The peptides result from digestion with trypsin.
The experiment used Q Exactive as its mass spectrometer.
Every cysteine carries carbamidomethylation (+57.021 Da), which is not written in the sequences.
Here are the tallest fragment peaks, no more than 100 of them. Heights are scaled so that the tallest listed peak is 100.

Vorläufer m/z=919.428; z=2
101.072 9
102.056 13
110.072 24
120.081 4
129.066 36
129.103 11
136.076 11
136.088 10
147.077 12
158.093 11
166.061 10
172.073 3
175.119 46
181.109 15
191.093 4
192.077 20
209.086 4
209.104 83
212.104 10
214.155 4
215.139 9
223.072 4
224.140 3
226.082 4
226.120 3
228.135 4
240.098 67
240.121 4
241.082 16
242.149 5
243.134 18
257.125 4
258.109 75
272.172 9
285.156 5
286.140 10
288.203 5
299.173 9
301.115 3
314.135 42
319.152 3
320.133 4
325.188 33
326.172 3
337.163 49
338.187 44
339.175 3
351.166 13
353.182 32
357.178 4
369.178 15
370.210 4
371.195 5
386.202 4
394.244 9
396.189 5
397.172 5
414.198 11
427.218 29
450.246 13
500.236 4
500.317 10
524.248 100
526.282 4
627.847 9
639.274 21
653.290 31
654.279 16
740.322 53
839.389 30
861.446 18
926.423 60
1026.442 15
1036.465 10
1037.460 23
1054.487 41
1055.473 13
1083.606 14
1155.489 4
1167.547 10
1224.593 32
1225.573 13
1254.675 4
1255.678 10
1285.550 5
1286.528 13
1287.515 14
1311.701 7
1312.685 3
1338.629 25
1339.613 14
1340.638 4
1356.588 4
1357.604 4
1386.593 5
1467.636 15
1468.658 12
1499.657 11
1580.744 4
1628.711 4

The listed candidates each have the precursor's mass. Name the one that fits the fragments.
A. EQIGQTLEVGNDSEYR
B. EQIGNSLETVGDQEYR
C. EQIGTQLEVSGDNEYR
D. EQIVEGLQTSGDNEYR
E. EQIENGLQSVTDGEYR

Candidate E. The b and y ion matches total 5 for A, 5 for B, 5 for C, 5 for D and 14 for E.

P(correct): 99%
Peak identities: y1 = 175.119, y2 = 338.187, y4 = 524.248, y5 = 639.274, y6 = 740.322, y7 = 839.389, y8 = 926.423, y9 = 1054.487, y11 = 1224.593, y12 = 1338.629, y14 = 1580.744, b2 = 258.109, b3 = 371.195, b4 = 500.236, y1-NH3 = 158.093, y9-H2O = 1036.465, y9-NH3 = 1037.460, b2-H2O = 240.098, b2-NH3 = 241.082, b3-H2O = 353.182, b6-H2O = 653.290, b6-NH3 = 654.279, a1 = 102.056, internal NG = 172.073, internal QI-CO = 214.155, internal IE-CO = 215.139, internal QI = 242.149, internal IE = 243.134, internal NGL = 285.156, internal GLQ = 299.173, internal ENG = 301.115, internal IEN = 357.178, internal GLQS = 386.202, internal IENG = 414.198, Imm-Q = 101.072, Imm-Y = 136.076